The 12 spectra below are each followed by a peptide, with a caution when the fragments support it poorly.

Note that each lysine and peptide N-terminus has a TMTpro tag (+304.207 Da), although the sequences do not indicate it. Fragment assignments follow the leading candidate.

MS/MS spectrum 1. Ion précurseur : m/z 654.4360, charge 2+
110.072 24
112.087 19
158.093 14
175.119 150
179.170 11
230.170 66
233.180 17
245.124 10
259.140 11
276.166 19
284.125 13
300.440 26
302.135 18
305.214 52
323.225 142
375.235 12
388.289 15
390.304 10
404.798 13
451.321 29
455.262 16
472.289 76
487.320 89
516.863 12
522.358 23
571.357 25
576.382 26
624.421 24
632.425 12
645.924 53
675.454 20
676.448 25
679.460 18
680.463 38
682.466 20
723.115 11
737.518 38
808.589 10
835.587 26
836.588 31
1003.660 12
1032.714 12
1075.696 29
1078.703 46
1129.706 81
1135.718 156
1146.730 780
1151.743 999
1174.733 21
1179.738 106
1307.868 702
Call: none found

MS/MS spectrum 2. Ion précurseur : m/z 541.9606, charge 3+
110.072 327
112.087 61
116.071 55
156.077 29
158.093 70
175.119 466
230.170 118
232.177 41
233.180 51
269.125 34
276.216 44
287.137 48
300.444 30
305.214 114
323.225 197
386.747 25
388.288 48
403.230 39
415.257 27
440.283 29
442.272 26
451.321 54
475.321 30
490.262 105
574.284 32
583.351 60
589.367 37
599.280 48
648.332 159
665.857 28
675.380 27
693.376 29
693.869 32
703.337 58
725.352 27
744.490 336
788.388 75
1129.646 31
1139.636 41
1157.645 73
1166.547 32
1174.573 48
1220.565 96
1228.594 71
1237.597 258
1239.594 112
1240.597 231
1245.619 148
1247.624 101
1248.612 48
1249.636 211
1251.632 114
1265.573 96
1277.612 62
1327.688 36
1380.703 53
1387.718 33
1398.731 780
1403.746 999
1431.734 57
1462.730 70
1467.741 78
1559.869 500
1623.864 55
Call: none found

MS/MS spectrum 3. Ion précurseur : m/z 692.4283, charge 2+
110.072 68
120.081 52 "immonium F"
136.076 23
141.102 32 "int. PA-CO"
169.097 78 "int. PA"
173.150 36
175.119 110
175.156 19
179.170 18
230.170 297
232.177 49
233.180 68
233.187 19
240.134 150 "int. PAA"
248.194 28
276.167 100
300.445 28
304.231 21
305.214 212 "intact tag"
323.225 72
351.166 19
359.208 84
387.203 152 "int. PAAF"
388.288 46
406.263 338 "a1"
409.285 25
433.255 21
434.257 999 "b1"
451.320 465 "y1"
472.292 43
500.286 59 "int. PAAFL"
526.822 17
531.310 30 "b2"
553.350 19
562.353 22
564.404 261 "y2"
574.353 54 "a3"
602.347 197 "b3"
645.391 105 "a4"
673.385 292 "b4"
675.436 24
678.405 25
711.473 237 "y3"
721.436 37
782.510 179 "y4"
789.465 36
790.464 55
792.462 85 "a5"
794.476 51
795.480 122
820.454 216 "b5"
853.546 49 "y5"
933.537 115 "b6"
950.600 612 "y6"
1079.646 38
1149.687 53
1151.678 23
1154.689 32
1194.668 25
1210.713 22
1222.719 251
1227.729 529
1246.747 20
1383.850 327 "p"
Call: EPAAFLK (highly likely)
PTMs: only the fixed ones; Theoretical neutral mass: 1382.8419 Da; Protein match: Titin (TTN, Q8WZ42); Protein positions: 6911-6917

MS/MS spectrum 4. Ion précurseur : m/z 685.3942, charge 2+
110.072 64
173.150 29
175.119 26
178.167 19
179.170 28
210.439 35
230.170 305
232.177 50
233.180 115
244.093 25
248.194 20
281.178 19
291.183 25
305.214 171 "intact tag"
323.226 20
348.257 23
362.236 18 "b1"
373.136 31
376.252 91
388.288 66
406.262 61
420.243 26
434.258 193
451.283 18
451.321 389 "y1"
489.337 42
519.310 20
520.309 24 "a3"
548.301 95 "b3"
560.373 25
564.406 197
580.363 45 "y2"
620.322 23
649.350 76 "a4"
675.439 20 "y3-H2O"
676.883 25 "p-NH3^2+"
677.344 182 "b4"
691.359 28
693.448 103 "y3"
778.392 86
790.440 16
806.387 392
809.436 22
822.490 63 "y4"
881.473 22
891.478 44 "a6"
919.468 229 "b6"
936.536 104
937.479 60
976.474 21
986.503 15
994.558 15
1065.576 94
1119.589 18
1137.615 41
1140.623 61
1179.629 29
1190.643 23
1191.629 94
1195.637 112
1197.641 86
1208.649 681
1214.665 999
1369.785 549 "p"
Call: GEGEIEK (more likely than not)

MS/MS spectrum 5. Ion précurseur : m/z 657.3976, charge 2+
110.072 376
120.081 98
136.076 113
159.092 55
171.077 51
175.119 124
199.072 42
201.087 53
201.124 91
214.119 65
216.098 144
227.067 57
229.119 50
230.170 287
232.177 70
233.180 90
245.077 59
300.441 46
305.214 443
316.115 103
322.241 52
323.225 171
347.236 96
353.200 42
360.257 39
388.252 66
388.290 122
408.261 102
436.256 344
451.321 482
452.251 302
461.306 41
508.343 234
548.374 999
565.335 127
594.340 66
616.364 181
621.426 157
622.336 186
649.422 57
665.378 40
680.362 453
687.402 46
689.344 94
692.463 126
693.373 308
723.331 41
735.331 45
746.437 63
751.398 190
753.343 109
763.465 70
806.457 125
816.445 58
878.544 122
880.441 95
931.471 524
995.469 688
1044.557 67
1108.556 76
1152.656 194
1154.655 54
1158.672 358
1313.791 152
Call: unassigned

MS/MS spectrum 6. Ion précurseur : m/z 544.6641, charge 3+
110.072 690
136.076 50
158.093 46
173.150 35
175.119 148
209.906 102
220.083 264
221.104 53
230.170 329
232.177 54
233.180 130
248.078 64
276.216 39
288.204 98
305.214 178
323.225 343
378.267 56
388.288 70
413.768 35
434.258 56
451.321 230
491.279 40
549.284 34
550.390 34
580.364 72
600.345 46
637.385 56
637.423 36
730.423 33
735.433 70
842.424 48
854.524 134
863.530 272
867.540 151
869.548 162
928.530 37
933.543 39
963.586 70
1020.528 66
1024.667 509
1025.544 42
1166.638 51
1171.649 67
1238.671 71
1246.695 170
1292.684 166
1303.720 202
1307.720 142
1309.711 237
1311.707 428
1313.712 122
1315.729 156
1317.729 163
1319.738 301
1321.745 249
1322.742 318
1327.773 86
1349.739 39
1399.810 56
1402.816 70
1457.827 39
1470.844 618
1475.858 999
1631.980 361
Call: not identified

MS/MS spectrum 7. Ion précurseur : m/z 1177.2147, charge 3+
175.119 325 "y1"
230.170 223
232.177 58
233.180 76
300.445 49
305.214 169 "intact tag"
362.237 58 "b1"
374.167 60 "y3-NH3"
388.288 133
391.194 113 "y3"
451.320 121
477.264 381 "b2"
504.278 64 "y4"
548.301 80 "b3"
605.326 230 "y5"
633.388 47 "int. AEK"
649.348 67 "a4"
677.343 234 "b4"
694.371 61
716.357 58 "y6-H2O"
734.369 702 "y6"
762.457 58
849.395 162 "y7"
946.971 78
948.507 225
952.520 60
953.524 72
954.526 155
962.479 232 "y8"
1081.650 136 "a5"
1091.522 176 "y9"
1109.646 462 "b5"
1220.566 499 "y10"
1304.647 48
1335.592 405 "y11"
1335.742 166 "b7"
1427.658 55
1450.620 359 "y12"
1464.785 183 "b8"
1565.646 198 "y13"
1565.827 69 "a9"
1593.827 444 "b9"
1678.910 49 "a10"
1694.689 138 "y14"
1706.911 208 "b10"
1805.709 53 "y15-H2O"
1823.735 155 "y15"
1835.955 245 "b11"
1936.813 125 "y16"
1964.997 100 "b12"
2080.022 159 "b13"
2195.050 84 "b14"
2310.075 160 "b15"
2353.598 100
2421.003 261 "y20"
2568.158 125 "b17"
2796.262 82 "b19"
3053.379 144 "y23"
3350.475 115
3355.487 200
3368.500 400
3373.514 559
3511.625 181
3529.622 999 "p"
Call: GDAEKPEEELEEDDDEELDETLSER (almost certain)
PTMs: only the fixed ones; Theoretical neutral mass: 3528.6248 Da; Protein match: Mitochondrial import receptor subunit TOM22 homolog (TOMM22, Q9NS69); Protein positions: 23-47

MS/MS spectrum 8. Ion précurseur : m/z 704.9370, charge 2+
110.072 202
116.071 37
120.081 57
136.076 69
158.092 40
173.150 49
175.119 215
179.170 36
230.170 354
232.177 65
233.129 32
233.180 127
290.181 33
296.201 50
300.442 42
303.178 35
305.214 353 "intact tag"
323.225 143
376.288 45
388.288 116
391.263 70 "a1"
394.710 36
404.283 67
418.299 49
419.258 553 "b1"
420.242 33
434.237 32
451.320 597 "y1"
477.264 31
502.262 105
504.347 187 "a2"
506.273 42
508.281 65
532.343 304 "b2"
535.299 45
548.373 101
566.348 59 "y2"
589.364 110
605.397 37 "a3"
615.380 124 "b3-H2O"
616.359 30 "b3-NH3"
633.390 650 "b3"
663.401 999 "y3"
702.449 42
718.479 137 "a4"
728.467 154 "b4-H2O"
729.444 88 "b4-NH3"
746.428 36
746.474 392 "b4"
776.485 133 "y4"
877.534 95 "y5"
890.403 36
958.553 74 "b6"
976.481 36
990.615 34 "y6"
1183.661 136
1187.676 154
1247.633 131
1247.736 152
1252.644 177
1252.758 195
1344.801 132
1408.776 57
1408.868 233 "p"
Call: NITLPDK (highly likely)
PTMs: only the fixed ones; Theoretical neutral mass: 1407.8583 Da; Protein match: Dystonin (DST, Q03001); Protein positions: 1929-1935

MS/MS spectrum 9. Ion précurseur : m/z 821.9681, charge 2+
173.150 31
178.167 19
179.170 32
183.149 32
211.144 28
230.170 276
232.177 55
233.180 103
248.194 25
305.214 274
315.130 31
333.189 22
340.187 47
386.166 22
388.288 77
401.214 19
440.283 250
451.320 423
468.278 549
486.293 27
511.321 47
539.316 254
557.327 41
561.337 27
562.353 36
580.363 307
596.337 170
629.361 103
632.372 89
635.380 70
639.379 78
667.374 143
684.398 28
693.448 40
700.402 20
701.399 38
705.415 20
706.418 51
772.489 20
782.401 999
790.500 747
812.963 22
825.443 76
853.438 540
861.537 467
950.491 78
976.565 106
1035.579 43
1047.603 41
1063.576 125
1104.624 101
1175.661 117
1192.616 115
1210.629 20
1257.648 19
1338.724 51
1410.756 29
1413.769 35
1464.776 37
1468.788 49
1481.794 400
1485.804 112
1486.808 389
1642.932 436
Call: no confident match

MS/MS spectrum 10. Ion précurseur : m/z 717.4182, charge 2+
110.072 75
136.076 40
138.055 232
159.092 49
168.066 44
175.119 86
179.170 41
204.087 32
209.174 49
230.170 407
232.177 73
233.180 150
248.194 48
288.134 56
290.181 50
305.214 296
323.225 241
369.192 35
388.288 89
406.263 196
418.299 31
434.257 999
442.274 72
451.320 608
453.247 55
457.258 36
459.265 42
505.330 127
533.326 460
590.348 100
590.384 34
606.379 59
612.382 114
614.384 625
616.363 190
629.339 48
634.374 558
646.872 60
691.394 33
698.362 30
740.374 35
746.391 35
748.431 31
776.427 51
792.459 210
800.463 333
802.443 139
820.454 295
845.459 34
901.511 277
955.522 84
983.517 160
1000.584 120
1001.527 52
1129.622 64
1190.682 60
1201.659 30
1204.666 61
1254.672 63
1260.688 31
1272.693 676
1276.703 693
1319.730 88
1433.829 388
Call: unknown

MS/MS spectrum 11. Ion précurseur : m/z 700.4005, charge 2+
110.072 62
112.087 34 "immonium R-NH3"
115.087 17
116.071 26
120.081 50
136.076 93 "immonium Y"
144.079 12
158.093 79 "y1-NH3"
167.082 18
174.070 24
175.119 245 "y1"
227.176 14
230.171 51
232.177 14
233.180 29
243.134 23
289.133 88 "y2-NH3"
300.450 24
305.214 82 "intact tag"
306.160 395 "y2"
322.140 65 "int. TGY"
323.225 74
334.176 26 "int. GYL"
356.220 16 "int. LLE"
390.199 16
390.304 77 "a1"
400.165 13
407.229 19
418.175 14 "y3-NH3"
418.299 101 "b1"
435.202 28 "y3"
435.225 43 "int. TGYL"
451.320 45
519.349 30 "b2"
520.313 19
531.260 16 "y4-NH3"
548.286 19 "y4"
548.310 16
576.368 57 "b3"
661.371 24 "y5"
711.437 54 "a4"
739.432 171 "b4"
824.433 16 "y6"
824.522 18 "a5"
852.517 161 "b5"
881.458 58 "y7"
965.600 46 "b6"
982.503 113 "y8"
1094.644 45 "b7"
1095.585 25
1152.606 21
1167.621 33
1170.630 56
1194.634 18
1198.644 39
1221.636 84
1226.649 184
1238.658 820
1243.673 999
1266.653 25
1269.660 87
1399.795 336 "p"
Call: ITGYLLEMR (almost certain)
PTMs: only the fixed ones; Theoretical neutral mass: 1398.7866 Da; Protein match: Titin (TTN, Q8WZ42); Protein positions: 29504-29512

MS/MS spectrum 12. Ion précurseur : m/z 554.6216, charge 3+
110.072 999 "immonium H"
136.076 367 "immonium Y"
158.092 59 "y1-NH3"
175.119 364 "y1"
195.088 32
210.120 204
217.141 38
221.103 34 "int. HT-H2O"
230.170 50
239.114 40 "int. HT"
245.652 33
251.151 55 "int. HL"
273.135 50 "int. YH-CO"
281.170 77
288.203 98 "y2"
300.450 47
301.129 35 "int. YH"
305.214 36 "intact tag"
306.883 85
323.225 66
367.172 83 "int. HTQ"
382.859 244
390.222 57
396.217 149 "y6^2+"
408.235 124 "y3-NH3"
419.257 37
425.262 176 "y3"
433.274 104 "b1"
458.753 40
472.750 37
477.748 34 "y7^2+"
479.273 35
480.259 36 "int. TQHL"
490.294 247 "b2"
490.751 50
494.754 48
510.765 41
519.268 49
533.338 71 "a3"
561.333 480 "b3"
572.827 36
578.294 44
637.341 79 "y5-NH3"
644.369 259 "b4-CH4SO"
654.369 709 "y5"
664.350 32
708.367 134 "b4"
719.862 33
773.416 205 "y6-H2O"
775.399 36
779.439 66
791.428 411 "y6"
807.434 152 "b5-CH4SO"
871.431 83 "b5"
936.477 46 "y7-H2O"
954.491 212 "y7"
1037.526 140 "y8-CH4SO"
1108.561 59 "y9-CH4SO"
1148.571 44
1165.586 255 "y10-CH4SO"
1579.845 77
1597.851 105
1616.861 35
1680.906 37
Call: QGAM[Oxidation]YHTQHLR (almost certain)
PTMs: oxidation on M4; Theoretical neutral mass: 1660.8428 Da; Protein match: Tensin-1 (TNS1, Q9HBL0); Protein positions: 579-589

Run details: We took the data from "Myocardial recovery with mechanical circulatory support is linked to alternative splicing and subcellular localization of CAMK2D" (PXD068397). The analysed material came from Homo sapiens. Peptides were generated by digestion with trypsin. The experiment used Q Exactive HF-X as its mass spectrometer. The software merged each recognised isotope cluster into one peak at charge 1.